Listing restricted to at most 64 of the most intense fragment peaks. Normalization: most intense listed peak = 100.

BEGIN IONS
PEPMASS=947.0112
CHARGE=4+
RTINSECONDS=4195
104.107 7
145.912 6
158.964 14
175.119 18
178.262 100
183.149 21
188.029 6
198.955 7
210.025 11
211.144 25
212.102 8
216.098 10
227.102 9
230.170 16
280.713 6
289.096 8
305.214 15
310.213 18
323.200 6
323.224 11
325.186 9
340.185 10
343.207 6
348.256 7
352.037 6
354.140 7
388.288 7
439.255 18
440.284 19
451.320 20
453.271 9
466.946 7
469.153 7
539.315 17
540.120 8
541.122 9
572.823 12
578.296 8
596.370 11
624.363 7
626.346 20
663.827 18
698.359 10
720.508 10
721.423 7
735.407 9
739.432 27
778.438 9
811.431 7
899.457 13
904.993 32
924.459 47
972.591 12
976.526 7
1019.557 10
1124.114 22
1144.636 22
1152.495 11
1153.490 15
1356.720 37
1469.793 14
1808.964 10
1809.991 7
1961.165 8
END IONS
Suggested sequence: (tmtpro)-YASIC(cam)QQNGIVPIVEPEILPDGDHDLK(tmtpro)R (strong)
Mass error: +1.1 ppm; Bond coverage: 12 of 27; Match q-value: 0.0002; Measured neutral mass: 3784.016 Da; Residues whose order the peaks leave open: Y1-A2, Q6-V11, P12-E15, P16-I18, P20-D21, G22-D23, H24-D25, L26-K27
Assigned peaks:
| m/z | ion |
|---|---|
| 1356.720 | y9+ |
| 904.993 | y13++ |
| 739.432 | b4+ |
| 1144.636 | y7+ |
| 1124.114 | y17++ |
| 626.346 | b3+ |
| 440.284 | a1+ |
| 439.255 | internal PIVE |
| 175.119 | y1+ |
| 310.213 | internal IVP |
| 539.315 | b2+ |
| 305.214 | tag ion |
| 1469.793 | y10+ |
| 899.457 | b5+ |
| 572.823 | y7++ |
| 972.591 | y5+ |
| 1808.964 | y13+ |
| 340.185 | internal PEI |
| 720.508 | y3+ |
| 735.407 | y10++ |
| 453.271 | internal PEIL |
| 721.423 | b4-H2O+ |

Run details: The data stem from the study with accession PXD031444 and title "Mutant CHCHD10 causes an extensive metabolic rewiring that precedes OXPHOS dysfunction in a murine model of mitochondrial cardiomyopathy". In terms of species, the sample is from Mus musculus. Recorded for this sample: material: heart. The proteins underwent trypsin digestion. The instrument in this experiment was Orbitrap Fusion Lumos; ions were fragmented by HCD.